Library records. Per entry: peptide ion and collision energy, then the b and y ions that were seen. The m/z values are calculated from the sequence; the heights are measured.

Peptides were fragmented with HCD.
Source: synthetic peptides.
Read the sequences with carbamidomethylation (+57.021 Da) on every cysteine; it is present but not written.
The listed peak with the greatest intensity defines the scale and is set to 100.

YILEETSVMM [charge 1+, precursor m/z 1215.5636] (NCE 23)
648.324	32	b5
749.372	33	b6
836.404	20	b7
935.472	100	b8
1066.513	66	b9

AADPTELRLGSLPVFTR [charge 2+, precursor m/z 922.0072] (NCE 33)
143.081	1	b2
175.119	4	y1
258.108	1	b3
276.167	1	y2
423.235	1	y3
522.303	1	y4
573.343	1	y10^2
585.251	1	b6
612.833	1	b12^2
619.356	2	y5
629.885	8	y11^2
661.359	1	b13^2
694.406	1	y12^2
698.336	1	b7
710.893	1	b14^2
732.440	1	y6
744.930	1	y13^2
793.457	100	y14^2
819.472	1	y7
850.970	1	y15^2
854.437	1	b8
876.494	3	y8
989.578	4	y9
1111.574	1	b11
1224.658	1	b12
1420.779	1	b14
1567.848	1	b15
1668.896	1	b16

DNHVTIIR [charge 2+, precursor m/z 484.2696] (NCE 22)
175.119	11	y1
230.077	7	b2
288.203	4	y2
367.136	43	b3
369.735	100	y6^2
401.287	6	y3
426.756	55	y7^2
466.204	33	b4
502.335	68	y4
567.252	4	b5
601.403	61	y5
680.336	4	b6
738.462	18	y6
793.420	6	b7

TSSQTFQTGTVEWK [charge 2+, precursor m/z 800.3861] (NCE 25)
147.113	25	y1
189.087	30	b2
276.119	4	b3
333.192	60	y2
404.178	27	b4
462.235	48	y3
474.743	1	y8^2
505.225	28	b5
548.277	2	y9^2
561.303	21	y4
598.801	2	y10^2
652.294	15	b6
662.351	13	y5
662.830	15	y11^2
706.346	30	y12^2
719.372	69	y6
749.862	4	y13^2
780.352	14	b7
820.420	94	y7
881.400	10	b8
938.421	2	b9
948.479	75	y8
1039.469	3	b10
1095.547	100	y9
1138.537	4	b11
1196.595	94	y10
1267.580	8	b12
1324.653	12	y11
1411.685	14	y12
1453.659	3	b13
1498.717	1	y13

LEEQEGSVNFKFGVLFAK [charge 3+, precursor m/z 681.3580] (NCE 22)
147.113	6	y1
218.150	2	y2
243.134	55	b2
372.177	12	b3
500.235	3	b4
585.837	5	y10^2
629.278	6	b5
635.371	5	y11^2
707.398	49	y13^2
771.919	33	y14^2
781.461	6	y7
835.949	35	y15^2
900.470	100	y16^2
964.991	19	y17^2

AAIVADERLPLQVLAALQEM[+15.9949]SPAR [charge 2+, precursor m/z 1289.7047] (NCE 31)
175.119	7	y1
256.166	6	b3
343.209	8	y3
577.276	9	y5
826.442	9	b8
939.526	8	b9
955.038	12	y17^2
1019.559	100	y18^2
1089.536	4	y10
1202.620	3	y11
1202.649	3	b23^2
1489.874	4	b14
1639.884	7	y15

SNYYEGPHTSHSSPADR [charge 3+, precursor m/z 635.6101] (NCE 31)
175.119	26	y1
202.082	97	b2
229.622	1	y4^2
290.146	1	y2
361.183	1	y3
365.146	29	b3
385.183	4	y7^2
428.699	2	y8^2
458.236	20	y4
479.223	5	y9^2
528.209	2	b4
545.268	16	y5
547.752	16	y10^2
596.279	29	y11^2
624.789	90	y12^2
632.300	28	y6
689.311	72	y13^2
769.359	15	y7
770.842	100	y14^2
852.374	69	y15^2
856.391	24	y8
909.396	4	y16^2
957.438	21	y9
1094.497	4	y10
1191.550	3	y11
1248.572	2	y12

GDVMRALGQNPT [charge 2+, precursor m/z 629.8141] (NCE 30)
120.066	3	y1
173.056	1	b2
217.118	100	y2
272.124	4	b3
331.161	11	y3
403.165	1	b4
464.737	2	b9^2
516.241	2	y5
521.759	3	b10^2
559.266	5	b5
570.285	2	b11^2
700.362	1	y7
743.387	20	b7
800.408	6	b8
856.464	2	y8
928.467	26	b9
987.504	5	y9
1042.510	64	b10

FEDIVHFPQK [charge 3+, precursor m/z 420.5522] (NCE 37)
147.113	21	y1
275.171	11	y2
277.118	13	b2
328.679	17	y5^2
371.182	1	b6^2
372.224	100	y3
378.214	6	y6^2
392.145	18	b3
505.229	3	b4
519.293	30	y4
604.298	1	b5
656.352	11	y5
741.357	7	b6
755.420	7	y6
868.504	1	y7

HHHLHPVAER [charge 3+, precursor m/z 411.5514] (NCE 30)
175.119	16	y1
275.125	39	b2
286.164	31	y5^2
331.667	8	b5^2
375.199	37	y3
474.267	42	y4
479.764	12	y8^2
571.320	100	y5
708.379	25	y6
821.463	9	y7

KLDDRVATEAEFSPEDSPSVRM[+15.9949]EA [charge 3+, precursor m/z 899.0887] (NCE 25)
357.213	4	b3
403.197	6	y7^2
450.251	2	b8^2
472.240	4	b4
514.772	6	b9^2
522.234	10	y4
550.291	13	b10^2
614.812	45	b11^2
617.274	100	y11^2
621.302	4	y5
660.790	26	y12^2
688.346	48	b12^2
708.334	4	y6
731.862	85	b13^2
734.325	6	y13^2
780.389	5	b14^2
805.387	36	y7
844.910	10	b15^2
892.419	26	y8
902.423	17	b16^2
945.939	17	b17^2
1007.446	14	y9
1028.537	5	b9
1087.516	4	b20^2
1099.574	4	b10
1112.513	3	y20^2
1136.489	8	y10
1228.617	10	b11
1233.542	39	y11
1320.574	9	y12
1375.685	8	b12
1462.717	7	b13

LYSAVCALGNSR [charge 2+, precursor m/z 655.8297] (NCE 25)
175.119	2	y1
262.151	5	y2
277.155	32	b2
364.187	12	b3
376.194	5	y3
433.215	35	y4
435.224	8	b4
438.721	7	y8^2
517.756	7	y10^2
534.292	7	b5
546.299	19	y5
599.288	6	y11^2
617.337	24	y6
694.323	2	b6
777.367	100	y7
876.436	39	y8
878.444	2	b8
947.473	21	y9
1034.505	95	y10
1197.568	6	y11

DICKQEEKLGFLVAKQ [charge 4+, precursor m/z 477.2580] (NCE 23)
147.076	9	y1
173.608	1	y3^2
223.142	13	y4^2
229.118	13	b2
275.171	7	y2
279.684	5	y5^2
323.155	1	b5^2
346.208	43	y3
353.218	1	y6^2
387.676	1	b6^2
389.149	4	b3
438.271	1	y8^2
445.277	48	y4
450.224	2	b11^3
452.197	1	b7^2
463.929	1	y12^3
487.918	2	b12^3
502.319	1	y9^2
506.628	4	y13^3
517.244	2	b4
520.941	1	b13^3
558.361	5	y5
559.971	100	y14^3
566.840	2	y10^2
572.787	1	b9^2
587.319	1	b15^3
597.666	2	y15^3
631.361	3	y11^2
645.302	2	b5
674.832	37	b11^2
695.390	2	y12^2
731.374	23	b12^2
762.451	2	y7
774.345	2	b6
780.908	1	b13^2
875.535	1	y8
903.388	6	b7

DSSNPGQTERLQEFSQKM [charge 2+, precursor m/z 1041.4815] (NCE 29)
150.058	1	y1
203.066	9	b2
278.153	52	y2
290.098	3	b3
404.141	11	b4
406.212	11	y3
493.244	30	y4
501.194	2	b5
558.215	3	b6
640.312	22	y5
657.308	1	b12^2
686.274	6	b7
721.829	7	b13^2
762.877	2	y12^2
769.355	12	y6
787.322	4	b8
795.363	5	b14^2
838.879	3	b15^2
839.914	100	y14^2
896.936	19	y15^2
897.413	12	y7
902.908	6	b16^2
916.364	2	b9
940.452	13	y16^2
966.956	11	b17^2
983.968	64	y17^2
1010.498	5	y8
1072.465	7	b10
1166.599	6	y9
1185.549	7	b11
1295.641	2	y10
1313.608	13	b12
1396.689	5	y11
1442.651	10	b13
1589.719	3	b14